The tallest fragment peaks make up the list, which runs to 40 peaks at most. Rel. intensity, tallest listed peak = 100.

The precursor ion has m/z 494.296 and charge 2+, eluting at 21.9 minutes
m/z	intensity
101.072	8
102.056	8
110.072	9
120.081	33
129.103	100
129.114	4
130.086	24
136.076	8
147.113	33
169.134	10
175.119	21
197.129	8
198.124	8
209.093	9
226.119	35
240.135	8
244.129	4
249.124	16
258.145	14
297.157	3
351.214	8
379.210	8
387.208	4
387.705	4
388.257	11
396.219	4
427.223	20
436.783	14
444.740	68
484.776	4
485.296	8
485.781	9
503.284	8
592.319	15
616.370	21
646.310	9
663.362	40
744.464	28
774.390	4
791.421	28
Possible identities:
- DKKIDLQK, high, 99%
Chemical formula: C43H78N12O14
Explained intensity: 47%
From protein: Mitochondrial Rho GTPase 1 (RHOT1, Q8IXI2)
Location: 404-411
Species: Homo sapiens
Order taken from the database: L6-Q7
Explained peaks:
- 147.113: y1
- 388.257: y3
- 503.284: y4
- 616.370: y5
- 744.464: y6
- 436.783: y7^2
- 244.129: b2
- 129.103: y1-H2O
- 130.086: y1-NH3
- 258.145: y2-NH3
- 226.119: b2-H2O
- 485.296: p-H2O^2
- 485.781: p-NH3^2
- 101.072: Q immonium

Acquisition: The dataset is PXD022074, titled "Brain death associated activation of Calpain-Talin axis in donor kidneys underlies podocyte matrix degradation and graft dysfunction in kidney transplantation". Taxonomy: Homo sapiens. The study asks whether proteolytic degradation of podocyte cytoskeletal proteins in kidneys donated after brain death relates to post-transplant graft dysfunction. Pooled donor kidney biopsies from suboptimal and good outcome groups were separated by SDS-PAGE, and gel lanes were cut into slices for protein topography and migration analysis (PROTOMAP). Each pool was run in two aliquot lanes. Experimental condition: run type: fraction series; material: kidney cortex biopsy, pooled; fraction: gel slice 10. Enzyme used for proteolysis: trypsin. Acquisition instrument: Q Exactive HF.